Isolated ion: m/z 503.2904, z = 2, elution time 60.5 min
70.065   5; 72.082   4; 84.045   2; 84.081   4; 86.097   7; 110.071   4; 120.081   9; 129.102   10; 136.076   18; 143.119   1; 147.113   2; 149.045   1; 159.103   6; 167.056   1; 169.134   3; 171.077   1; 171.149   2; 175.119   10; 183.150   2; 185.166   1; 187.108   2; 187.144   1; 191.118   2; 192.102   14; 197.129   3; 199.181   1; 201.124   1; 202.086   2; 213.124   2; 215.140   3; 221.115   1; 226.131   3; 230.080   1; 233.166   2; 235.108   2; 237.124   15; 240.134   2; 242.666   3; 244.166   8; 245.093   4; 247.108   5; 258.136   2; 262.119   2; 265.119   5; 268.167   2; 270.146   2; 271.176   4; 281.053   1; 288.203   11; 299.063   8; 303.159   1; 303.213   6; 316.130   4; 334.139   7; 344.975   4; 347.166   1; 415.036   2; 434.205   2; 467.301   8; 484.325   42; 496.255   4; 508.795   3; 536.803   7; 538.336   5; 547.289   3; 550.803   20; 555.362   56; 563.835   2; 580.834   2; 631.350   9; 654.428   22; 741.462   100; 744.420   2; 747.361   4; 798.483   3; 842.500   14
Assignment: YTSVAPVLR
Assignment confidence: 99%
Chemical formula: C46H76N12O13; Calculated mass: 1004.5655 Da; Error: +0.8 ppm; Cleavages seen: 6 of 8; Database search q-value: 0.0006; Species: Mus musculus; Measured neutral mass: 1004.566 Da; Order not fixed by the main ion series: Y1-T2, P6-V7
Fragment ions:
70.065 imm. P
72.082 imm. V
86.097 imm. L/I
136.076 imm. Y
169.134 internal PV-CO
175.119 y1
187.108 internal SV
197.129 internal PV
237.124 a2
242.666 y4++
247.108 b2-H2O
265.119 b2
268.167 internal VAP
271.176 y2-NH3
288.203 y2
334.139 b3-H2O
467.301 y4-NH3
484.325 y4
538.336 y5-NH3
555.362 y5
654.428 y6
741.462 y7

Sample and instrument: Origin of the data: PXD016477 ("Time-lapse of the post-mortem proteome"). Sample from Mus musculus. Conditions of this sample: strain: CBB6F1; material: mandible (dentary); genotype: wild type; treatment: post-mortem at 21 °C; time: 24 h post-mortem. The protease here was trypsin. Which instrument? Q Exactive.